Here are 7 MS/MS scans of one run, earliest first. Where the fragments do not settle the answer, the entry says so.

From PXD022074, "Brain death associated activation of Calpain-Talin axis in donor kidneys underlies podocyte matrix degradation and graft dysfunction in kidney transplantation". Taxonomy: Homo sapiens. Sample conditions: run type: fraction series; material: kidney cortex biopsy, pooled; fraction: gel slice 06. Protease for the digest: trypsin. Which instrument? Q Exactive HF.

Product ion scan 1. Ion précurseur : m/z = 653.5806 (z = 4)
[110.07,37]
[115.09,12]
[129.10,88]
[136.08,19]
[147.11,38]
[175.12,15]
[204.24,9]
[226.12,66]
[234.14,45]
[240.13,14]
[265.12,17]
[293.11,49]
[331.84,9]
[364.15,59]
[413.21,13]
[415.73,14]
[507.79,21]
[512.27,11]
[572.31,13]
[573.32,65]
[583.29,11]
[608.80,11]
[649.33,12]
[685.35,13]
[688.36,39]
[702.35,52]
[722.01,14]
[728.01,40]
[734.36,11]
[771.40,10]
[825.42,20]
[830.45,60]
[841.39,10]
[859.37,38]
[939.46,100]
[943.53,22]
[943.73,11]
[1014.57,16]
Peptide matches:
1) ESDRLEEKGSLTEGALAHSGNPVSK | 0.90
Precursor neutral mass: 2610.293 Da
Fragment ions: 110.07 = immonium H, 129.10 = y1-H2O, 147.11 = y1, 234.14 = y2, 413.21 = y8++, 688.36 = y7, 728.01 = b21+++, 825.42 = y8, 859.37 = b7

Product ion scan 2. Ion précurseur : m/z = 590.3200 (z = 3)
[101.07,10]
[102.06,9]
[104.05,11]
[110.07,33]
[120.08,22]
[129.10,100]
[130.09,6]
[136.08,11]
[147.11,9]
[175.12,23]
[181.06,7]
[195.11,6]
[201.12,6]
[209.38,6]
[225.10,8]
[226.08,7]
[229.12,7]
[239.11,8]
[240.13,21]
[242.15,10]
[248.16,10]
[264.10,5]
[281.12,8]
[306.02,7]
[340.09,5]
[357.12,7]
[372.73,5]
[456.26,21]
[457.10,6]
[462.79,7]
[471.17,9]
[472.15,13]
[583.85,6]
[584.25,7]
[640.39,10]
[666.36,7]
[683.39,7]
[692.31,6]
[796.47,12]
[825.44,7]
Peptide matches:
1) QNMDLLEKLQVAHTK picked at isotope +1 | 0.99
Source protein: TBC1 domain family member 4 (TBC1D4, O60343)
Residues: 1212-1226
Precursor neutral mass: 1767.938 Da (M+1 peak)
Fragment ions: 101.07 = a1, 102.06 = immonium E, 104.05 = immonium M, 110.07 = immonium H, 129.10 = y1-H2O, 130.09 = y1-NH3, 147.11 = y1, 201.12 = internal DL-CO, 225.10 = b2-H2O, 226.08 = b2-NH3, 229.12 = internal DL, 239.11 = internal HT, 242.15 = internal LQ, 248.16 = y2, 357.12 = b3-NH3, 456.26 = y4, 462.79 = y8++, 471.17 = b4-H2O, 472.15 = b4-NH3, 583.85 = y10++, 584.25 = b5-H2O, 640.39 = y11++, 666.36 = y6-NH3, 683.39 = y6, 796.47 = y7

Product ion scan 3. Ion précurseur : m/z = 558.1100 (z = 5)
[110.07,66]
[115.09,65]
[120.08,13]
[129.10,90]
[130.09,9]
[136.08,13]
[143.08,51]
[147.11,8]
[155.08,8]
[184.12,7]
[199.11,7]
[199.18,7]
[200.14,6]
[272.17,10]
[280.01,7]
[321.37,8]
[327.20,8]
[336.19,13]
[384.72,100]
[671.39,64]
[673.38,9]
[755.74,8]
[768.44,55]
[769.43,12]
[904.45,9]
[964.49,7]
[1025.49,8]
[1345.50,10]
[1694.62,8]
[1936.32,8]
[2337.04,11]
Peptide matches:
1) AAATTPTKVYSEVHFTLAKPPSVVNR picked at isotope +2 | 0.60
Precursor neutral mass: 2785.514 Da (M+2 peak)
Fragment ions: 110.07 = immonium H, 115.09 = a2, 120.08 = immonium F, 136.08 = immonium Y, 143.08 = b2, 199.11 = internal TP, 200.14 = internal AK, 327.20 = internal PTK, 336.19 = y6++, 384.72 = y7++, 671.39 = y6, 768.44 = y7

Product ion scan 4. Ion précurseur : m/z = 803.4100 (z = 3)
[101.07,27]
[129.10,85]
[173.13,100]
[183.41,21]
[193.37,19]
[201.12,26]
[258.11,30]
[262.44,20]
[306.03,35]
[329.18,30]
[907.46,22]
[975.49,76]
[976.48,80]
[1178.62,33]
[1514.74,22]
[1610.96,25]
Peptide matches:
1) TVQEPQGSMSIAASLVSEDTKTK picked at isotope +1 | 0.60
Precursor neutral mass: 2407.208 Da (M+1 peak)
Fragment ions: 101.07 = immonium Q, 129.10 = y1-H2O, 173.13 = a2, 201.12 = b2, 258.11 = internal QE, 329.18 = b3, 907.46 = y8, 975.49 = y19++, 1178.62 = y11

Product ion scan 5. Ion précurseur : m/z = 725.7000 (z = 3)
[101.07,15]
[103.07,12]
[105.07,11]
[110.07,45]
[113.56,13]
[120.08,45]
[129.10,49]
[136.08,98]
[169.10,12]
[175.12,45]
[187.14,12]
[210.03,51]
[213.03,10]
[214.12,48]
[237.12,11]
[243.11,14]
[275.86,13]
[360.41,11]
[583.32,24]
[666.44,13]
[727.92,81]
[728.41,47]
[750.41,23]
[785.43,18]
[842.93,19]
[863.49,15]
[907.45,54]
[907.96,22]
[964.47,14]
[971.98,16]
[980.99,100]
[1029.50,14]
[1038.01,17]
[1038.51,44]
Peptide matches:
1) VNFEDDSRGKYLELLGYR picked at isotope +1 | 0.98
Source protein: Protein transport protein Sec31A (SEC31A, O94979)
Residues: 479-496
Precursor neutral mass: 2174.078 Da (M+1 peak)
Fragment ions: 120.08 = immonium F, 136.08 = immonium Y, 175.12 = y1, 214.12 = b2, 727.92 = y12++, 750.41 = y6, 785.43 = y13++, 842.93 = y14++, 863.49 = y7, 907.45 = y15++, 971.98 = y16-H2O++, 980.99 = y16++, 1029.50 = y17-NH3++, 1038.01 = y17++

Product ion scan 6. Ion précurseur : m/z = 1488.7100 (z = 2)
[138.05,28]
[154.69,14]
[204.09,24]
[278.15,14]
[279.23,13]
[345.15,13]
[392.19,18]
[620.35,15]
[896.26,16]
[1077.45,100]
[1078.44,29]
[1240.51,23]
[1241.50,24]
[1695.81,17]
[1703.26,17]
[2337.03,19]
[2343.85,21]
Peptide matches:
1) SLGPNQENVVQNEIIVYPENTEDNMK picked at isotope +2 | 0.30
2) SLGPNQEN(+0.98)VVQNEIIVYPENTEDNMK picked at isotope +1 | 0.05
3) SLGPNQENVVQN(+0.98)EIIVYPENTEDNMK picked at isotope +1 | 0.05
4) SLGPN(+0.98)QENVVQNEIIVYPENTEDNMK picked at isotope +1 | 0.05
Precursor neutral mass: 2975.405 Da (M+2 peak)
Fragment ions under the best match: 278.15 = y2, 392.19 = y3, 1077.45 = y9, 1240.51 = y10, 1241.50 = y10 isotope

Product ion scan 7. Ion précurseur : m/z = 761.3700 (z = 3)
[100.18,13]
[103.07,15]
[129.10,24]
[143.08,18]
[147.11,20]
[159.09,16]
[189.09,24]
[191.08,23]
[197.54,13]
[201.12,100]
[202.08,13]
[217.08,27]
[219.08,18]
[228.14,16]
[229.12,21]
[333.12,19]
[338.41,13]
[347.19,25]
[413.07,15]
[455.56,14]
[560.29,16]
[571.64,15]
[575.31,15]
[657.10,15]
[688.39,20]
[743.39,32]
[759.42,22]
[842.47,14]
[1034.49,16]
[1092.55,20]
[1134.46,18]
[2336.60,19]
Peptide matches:
1) SEMEKWVEDIQM(+15.99)AIDLAEK picked at isotope +1 | 0.80
2) SEM(+15.99)EKWVEDIQMAIDLAEK picked at isotope +1 | 0.10
Source protein: FERM, ARHGEF and pleckstrin domain-containing protein 1 (FARP1, Q9Y4F1)
Residues: 842-860
Precursor neutral mass: 2281.088 Da (M+1 peak)
Fragment ions under the best match: 129.10 = y1-H2O, 147.11 = y1, 159.09 = immonium W, 189.09 = a2, 217.08 = b2, 347.19 = y3, 575.31 = y5, 688.39 = y6, 759.42 = y7, 1134.46 = b9